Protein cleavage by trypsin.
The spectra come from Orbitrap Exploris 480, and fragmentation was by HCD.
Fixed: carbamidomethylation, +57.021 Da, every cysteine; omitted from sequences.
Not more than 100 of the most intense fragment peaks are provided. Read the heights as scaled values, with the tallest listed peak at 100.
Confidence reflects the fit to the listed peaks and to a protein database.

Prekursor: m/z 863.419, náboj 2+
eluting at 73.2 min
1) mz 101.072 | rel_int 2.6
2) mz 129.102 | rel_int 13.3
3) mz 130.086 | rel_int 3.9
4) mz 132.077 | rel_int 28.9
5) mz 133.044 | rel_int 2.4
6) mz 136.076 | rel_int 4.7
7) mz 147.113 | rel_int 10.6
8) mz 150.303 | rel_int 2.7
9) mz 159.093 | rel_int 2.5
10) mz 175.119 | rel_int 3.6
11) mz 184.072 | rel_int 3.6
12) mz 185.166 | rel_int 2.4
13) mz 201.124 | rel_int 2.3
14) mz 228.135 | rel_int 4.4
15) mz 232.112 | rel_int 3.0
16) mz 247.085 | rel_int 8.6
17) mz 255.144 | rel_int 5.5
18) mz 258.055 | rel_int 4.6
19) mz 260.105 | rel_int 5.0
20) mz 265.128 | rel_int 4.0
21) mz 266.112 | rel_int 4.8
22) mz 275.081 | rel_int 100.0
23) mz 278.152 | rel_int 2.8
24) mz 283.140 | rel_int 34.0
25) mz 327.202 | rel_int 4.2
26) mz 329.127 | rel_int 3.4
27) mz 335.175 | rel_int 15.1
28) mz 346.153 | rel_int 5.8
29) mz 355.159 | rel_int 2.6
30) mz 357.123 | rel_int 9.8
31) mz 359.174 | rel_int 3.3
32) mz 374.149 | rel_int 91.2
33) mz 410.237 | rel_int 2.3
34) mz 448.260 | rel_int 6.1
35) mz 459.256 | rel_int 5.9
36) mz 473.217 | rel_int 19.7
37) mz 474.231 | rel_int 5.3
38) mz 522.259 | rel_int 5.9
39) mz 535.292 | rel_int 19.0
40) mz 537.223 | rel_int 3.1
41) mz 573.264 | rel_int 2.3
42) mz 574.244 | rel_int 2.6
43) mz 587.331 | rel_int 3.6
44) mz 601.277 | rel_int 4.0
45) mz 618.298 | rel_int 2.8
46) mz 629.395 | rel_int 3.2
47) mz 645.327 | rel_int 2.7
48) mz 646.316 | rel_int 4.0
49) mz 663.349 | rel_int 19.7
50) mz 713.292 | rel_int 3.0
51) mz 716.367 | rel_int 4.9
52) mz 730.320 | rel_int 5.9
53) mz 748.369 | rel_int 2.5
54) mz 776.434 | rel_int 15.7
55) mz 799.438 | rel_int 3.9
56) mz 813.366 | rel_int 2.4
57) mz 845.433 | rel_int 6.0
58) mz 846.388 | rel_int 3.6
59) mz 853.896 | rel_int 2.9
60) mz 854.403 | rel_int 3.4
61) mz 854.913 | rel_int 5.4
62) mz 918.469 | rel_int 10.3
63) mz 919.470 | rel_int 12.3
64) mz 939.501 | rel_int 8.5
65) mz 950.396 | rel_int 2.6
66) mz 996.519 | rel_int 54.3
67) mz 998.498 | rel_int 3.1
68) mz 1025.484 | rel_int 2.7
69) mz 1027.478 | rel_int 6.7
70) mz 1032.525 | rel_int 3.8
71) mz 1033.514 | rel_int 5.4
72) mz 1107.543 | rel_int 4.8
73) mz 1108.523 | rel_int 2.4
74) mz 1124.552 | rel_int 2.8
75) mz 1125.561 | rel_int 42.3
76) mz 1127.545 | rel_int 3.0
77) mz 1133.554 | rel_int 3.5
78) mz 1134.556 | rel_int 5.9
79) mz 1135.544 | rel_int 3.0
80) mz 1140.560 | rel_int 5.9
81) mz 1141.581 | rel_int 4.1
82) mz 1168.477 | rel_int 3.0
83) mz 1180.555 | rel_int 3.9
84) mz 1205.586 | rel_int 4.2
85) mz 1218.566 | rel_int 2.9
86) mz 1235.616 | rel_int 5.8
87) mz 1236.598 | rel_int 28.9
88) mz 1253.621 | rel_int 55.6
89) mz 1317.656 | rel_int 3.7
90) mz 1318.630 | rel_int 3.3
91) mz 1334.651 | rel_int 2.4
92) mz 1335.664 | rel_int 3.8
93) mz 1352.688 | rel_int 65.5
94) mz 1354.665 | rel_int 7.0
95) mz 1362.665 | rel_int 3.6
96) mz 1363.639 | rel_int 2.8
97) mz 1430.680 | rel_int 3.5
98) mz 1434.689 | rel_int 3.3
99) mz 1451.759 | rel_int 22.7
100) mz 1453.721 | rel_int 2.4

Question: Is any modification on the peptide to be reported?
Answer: None to report.

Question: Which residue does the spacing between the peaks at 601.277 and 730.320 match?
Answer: gap=129.043; residue=glutamate (E); residue mass=129.043

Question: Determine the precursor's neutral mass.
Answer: M = (m/z − 1.00728) × 2 = 1724.823 Da.

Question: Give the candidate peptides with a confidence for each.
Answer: NCVVQEGYIQSLGMK - 99%

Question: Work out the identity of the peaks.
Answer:
101.072  Q immonium
129.102  y1-H2O
130.086  y1-NH3
133.044  C(cam) immonium
136.076  Y immonium
147.113  y1
201.124  int. SL
228.135  int. VQ
232.112  int. CV-CO
247.085  a2
258.055  b2-NH3
260.105  int. CV
275.081  b2
278.152  y2
327.202  int. VVQ
335.175  y3
346.153  a3
357.123  b3-NH3
359.174  int. CVV
374.149  b3
448.260  y4
473.217  b4
535.292  y5
601.277  b5
663.349  y6
713.292  b6-NH3
730.320  b6
776.434  y7
854.913  parent-NH3^2+
939.501  y8
950.396  b8
996.519  y9
1107.543  y10-H2O
1125.561  y10
1235.616  y11-H2O
1236.598  y11-NH3
1253.621  y11
1335.664  y12-NH3
1352.688  y12
1430.680  b13-H2O
1451.759  y13

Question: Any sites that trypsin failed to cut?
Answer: No missed cleavages.

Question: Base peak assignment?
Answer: m/z 275.081 represents b2, namely the first 2 residues (NC), charge 1+.

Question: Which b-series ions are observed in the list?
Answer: b2, b3, b4, b5, b6 and b8.

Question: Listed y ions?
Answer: y1, y2, y3, y4, y5, y6, y7, y8, y9, y10, y11, y12 and y13.